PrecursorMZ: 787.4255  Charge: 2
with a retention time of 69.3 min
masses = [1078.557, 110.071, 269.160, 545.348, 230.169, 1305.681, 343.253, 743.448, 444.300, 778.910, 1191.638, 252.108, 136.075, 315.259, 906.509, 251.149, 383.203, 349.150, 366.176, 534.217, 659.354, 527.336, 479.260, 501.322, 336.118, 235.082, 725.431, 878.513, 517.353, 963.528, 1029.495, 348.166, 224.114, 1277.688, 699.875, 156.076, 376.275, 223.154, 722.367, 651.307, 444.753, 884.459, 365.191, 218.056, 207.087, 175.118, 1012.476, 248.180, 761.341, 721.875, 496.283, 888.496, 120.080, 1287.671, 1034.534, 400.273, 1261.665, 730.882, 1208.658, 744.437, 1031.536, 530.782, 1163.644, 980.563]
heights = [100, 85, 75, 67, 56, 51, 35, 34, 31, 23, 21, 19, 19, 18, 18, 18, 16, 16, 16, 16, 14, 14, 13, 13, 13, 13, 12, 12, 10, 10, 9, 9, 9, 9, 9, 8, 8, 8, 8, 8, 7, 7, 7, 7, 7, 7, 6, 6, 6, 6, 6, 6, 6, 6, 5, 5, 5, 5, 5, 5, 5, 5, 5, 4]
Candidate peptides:
- (+229.16)-LTTPTYGDLNHL, probability 0.99
Modifications: a TMT 6/10/11-plex tag on the N-terminus
Chemical formula: C68[13C]4H113N16[15N]O22
Theoretical neutral mass: 1572.8351 Da
Error: +0.9 ppm
Bond coverage: 10 of 11
Observed mass: 1572.836 Da
Cleavage: one end was not made by the enzyme
Ion assignments: 110.07 -> imm. H; 136.08 -> imm. Y; 224.11 -> internal NH-CO; 230.17 -> intact tag; 251.15 -> y2-H2O; 252.11 -> internal NH; 269.16 -> y2; 315.26 -> a1; 336.12 -> internal YGD; 343.25 -> b1; 365.19 -> y3-H2O; 366.18 -> y3-NH3; 383.20 -> y3; 444.30 -> b2; 479.26 -> y4-NH3; 496.28 -> y4; 517.35 -> a3; 527.34 -> b3-H2O; 534.22 -> internal PTYGD; 545.35 -> b3; 651.31 -> y6-NH3; 721.88 -> b11++; 725.43 -> b5-H2O; 743.45 -> b5; 778.91 -> parent-NH3++; 878.51 -> a6; 888.50 -> b6-H2O; 906.51 -> b6; 963.53 -> b7; 1012.48 -> y9-NH3; 1029.50 -> y9; 1078.56 -> b8; 1163.64 -> a9; 1191.64 -> b9; 1277.69 -> a10; 1287.67 -> b10-H2O; 1305.68 -> b10

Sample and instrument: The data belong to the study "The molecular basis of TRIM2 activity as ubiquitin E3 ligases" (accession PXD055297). Species in the dataset: Homo sapiens and Mus musculus. Lysis, reduction/alkylation, SP3 trypsin digestion, TMT isobaric labelling, pooling, offline high pH reversed-phase fractionation; nanoLC C18 with DDA on Orbitrap Fusion Lumos, positive mode. The sample: method: TMT isobaric labelling, high pH reversed-phase fractionation, nanoLC-MS/MS DDA; fraction: fraction 11. Digestion: trypsin. For these spectra the fragmentation method was HCD.